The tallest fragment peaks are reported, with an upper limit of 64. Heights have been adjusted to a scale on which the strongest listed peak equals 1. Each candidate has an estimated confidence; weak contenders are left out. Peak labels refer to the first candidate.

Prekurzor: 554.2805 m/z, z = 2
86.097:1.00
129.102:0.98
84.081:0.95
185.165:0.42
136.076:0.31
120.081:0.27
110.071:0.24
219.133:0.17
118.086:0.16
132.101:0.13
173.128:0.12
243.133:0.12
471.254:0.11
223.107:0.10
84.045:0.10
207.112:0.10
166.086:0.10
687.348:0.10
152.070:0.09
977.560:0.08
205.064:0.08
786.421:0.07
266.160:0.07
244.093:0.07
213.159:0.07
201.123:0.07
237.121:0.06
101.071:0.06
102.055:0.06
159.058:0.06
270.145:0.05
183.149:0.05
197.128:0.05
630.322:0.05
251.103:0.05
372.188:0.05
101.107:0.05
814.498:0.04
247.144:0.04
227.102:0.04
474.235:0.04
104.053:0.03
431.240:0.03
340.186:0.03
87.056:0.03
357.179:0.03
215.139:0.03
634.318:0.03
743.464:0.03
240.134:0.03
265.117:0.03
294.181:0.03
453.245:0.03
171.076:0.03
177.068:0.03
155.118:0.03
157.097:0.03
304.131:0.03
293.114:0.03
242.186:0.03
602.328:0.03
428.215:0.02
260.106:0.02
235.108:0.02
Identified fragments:
* 84.081 = immonium K-17
* 101.107 = a1
* 104.053 = immonium M
* 118.086 = y1
* 201.123 = y2-18
* 219.133 = y2
* 304.131 = y3-18
* 474.235 = b4
* 602.328 = a6
* 630.322 = b6
* 634.318 = y7
* 687.348 = b7
* 786.421 = b8
Best hit: KMVDGVGVCTV
Estimated confidence: 90%
Modified residues: none | Mass error: +0.0 ppm | Matched intensity: 24% | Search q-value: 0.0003 | Observed mass: 1106.546 Da | Order taken from the database: K1-D4, G5-V6

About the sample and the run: Derived from Homo sapiens. Sample preparation did not include digestion with a protease. Tandem mass spectra were obtained on Q Exactive.